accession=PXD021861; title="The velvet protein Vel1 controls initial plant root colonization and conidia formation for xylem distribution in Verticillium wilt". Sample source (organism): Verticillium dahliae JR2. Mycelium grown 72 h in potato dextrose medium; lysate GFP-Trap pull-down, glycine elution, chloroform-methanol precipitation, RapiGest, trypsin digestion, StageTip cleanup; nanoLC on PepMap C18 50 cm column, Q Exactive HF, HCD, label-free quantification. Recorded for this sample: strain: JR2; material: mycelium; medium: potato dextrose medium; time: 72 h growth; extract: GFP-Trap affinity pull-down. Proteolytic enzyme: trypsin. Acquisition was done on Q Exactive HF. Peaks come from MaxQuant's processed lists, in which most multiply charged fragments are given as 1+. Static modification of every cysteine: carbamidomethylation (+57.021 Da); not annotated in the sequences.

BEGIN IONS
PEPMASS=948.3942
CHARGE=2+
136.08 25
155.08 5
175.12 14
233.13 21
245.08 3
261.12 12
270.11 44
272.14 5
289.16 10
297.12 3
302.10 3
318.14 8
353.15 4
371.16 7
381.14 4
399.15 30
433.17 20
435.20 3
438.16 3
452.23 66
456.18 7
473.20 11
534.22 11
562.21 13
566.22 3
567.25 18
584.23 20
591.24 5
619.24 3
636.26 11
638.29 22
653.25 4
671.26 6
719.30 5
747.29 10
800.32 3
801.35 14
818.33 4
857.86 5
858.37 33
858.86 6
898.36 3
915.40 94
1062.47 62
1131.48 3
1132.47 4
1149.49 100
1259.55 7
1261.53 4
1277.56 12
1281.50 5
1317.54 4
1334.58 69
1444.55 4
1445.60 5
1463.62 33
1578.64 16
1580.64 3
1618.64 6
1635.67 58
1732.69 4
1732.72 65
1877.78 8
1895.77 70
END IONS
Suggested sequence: YPGDEGQSFGGYADYNR 0.99
PTMs: none
Elemental formula: C83H110N22O30
Order not fixed by the main ion series: none
Explained peaks:
- y1, 175.12
- y2, 289.16
- y3, 452.23
- y4, 567.25
- y5, 638.29
- y6, 801.35
- y7, 858.37
- y8, 915.40
- y9, 1062.47
- y10, 1149.49
- y11, 1277.56
- y12, 1334.58
- y13, 1463.62
- y14, 1578.64
- y15, 1635.67
- y15++, 818.33
- y16, 1732.72
- b2, 261.12
- b3, 318.14
- b4, 433.17
- b5, 562.21
- b6, 619.24
- b7, 747.29
- b14, 1444.55
- y2-NH3, 272.14
- y3-NH3, 435.20
- y8-NH3, 898.36
- y10-H2O, 1131.48
- y10-NH3, 1132.47
- y11-H2O, 1259.55
- y12-NH3, 1317.54
- y13-H2O, 1445.60
- y15-NH3, 1618.64
- y16-H2O++, 857.86
- a2, 233.13
- a5, 534.22
- a6, 591.24
- a7, 719.30
- precursor, 1895.77
- PG internal, 155.08
- DE internal, 245.08
- PGD internal, 270.11
- GDE internal, 302.10
- PGDE internal, 399.15
- PGDEG internal, 456.18
- PGDEGQ internal, 584.23
- imm. Y, 136.08